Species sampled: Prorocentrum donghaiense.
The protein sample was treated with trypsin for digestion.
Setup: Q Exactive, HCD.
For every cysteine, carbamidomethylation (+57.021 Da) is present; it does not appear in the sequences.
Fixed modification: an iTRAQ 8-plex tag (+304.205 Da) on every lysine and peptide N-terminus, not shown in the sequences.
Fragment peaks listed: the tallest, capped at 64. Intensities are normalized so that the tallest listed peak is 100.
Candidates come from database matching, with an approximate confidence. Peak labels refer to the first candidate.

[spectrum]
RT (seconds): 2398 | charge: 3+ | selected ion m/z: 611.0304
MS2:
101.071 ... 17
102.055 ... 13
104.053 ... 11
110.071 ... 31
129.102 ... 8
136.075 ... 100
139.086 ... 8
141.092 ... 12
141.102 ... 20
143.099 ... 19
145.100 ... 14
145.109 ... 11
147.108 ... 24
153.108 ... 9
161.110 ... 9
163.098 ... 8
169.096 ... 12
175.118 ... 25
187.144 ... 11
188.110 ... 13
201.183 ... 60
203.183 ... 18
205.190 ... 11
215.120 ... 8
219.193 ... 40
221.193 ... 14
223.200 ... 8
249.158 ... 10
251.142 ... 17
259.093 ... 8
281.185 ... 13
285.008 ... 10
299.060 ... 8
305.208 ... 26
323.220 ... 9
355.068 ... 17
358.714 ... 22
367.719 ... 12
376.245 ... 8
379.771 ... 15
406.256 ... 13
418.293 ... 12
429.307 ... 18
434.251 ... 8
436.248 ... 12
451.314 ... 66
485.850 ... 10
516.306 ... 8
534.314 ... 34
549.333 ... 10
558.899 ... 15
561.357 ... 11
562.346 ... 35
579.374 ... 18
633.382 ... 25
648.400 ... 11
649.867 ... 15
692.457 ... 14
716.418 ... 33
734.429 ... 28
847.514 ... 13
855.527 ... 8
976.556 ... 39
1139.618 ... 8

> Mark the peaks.
- 451.31: y1 +K
- 579.37: y2 +Q
- 692.46: y3 +L
- 855.53: y4 +Y
- 549.33: y6^2 +IE
- 406.26: b1 +T
- 534.31: b2 +Q
- 633.38: b3 +V
- 734.43: b4 +T
- 847.51: b5 +I
- 976.56: b6 +E
- 1139.62: b7 +Y
- 562.35: y2-17
- 516.31: b2-18
- 716.42: b4-18
- 101.07: Q immonium
- 102.06: E immonium
- 136.08: Y immonium
- 305.21: whole tag

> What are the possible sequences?
TQVTIEYLQK, 99%

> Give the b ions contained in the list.
b1, b2, b3, b4, b5, b6 and b7.

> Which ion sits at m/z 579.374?
The ion y2 gives the peak at m/z 579.374; it corresponds to the last 2 residues (QK), charge 1+.

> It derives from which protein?
methionine adenosyltransferase (PCOR1329_LOCUS9940, A0ABN9Q9A3, Prorocentrum cordatum), residues 234 to 243 (other genes whose proteins hold it: 12).

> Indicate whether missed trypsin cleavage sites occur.
No missed sites.